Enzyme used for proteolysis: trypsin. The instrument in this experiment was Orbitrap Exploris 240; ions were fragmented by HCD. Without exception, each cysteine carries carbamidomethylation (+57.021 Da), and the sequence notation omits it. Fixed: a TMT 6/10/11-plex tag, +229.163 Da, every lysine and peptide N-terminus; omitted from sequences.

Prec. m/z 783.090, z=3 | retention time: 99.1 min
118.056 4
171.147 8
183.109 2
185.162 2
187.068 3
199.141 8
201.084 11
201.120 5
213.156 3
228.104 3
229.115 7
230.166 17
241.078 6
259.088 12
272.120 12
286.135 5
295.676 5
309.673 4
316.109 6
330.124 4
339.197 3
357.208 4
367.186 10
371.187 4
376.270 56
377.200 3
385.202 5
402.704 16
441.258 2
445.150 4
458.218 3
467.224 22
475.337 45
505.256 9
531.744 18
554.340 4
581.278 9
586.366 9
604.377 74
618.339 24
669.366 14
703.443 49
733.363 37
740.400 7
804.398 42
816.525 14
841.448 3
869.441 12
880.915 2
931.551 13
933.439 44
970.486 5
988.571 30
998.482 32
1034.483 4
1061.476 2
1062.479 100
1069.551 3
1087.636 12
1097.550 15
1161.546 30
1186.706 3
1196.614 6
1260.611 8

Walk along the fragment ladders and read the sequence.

The neutral mass is 2346.248 Da for the 3+ precursor at m/z 783.090.

Reading the y ions from the C-terminus, with water plus a proton (19.018) as the start:
y1 376.270: +357.252 = K(+229.16)
y2 475.337: +99.067 = V
y3 604.377: +129.040 = E
y4 703.443: +99.066 = V
y5 816.525: +113.082 = L/I
y6 931.551: +115.026 = D
y7 988.571: +57.020 = G
y8 1087.636: +99.065 = V
y9 1186.706: +99.070 = V
Remaining mass between the last y ion and MH+: 1160.55 = an open gap

Starting from a proton (1.007), the b series reads from the N-terminus:
b1 377.200: +376.193 = M(+15.99) with the terminal +229.16
b2 505.256: +128.056 = Q
b3 618.339: +113.083 = L/I
b4 733.363: +115.024 = a mass that would fit D
b5 804.398: +71.035 = A
b6 933.439: +129.041 = E
b7 1062.479: +129.040 = E
b8 1161.546: +99.067 = V
b9 1260.611: +99.065 = V

Result: M(ox)QL[115.024 Da]AEEVVVGDLVEVK, incomplete where a mass is shown. Mass does not tell L from I, so L stands for either.

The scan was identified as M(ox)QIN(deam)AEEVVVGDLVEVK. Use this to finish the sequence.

The gap of 115.024 is N(deam), calculated 115.027.
Peptide mass: 2346.276 Da (calculated).

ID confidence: confident, 99%
Peak identities:
- 376.270: y1+
- 475.337: y2+
- 604.377: y3+
- 703.443: y4+
- 816.525: y5+
- 931.551: y6+
- 988.571: y7+
- 1087.636: y8+
- 1186.706: y9+
- 377.200: b1+
- 505.256: b2+
- 618.339: b3+
- 733.363: b4+
- 804.398: b5+
- 933.439: b6+
- 1062.479: b7+
- 1161.546: b8+
- 1260.611: b9+
- 586.366: y3-H2O+
- 441.258: b2-CH4SO+
- 554.340: b3-CH4SO+
- 669.366: b4-CH4SO+
- 740.400: b5-CH4SO+
- 869.441: b6-CH4SO+
- 998.482: b7-CH4SO+
- 1097.550: b8-CH4SO+
- 1196.614: b9-CH4SO+
- 1034.483: a7+
- 171.147: internal VV-CO
- 185.162: internal LV-CO
- 187.068: internal N(deam)A
- 199.141: internal VV
- 201.084: internal AE
- 201.120: internal IN(deam)-CO
- 213.156: internal LV
- 229.115: internal IN(deam)
- 241.078: internal EE-H2O
- 259.088: internal EE
- 272.120: internal VGD
- 286.135: internal GDL
- 316.109: internal N(deam)AE
- 330.124: internal AEE
- 371.187: internal VVGD
- 385.202: internal VGDL
- 445.150: internal N(deam)AEE
- 230.166: tag ion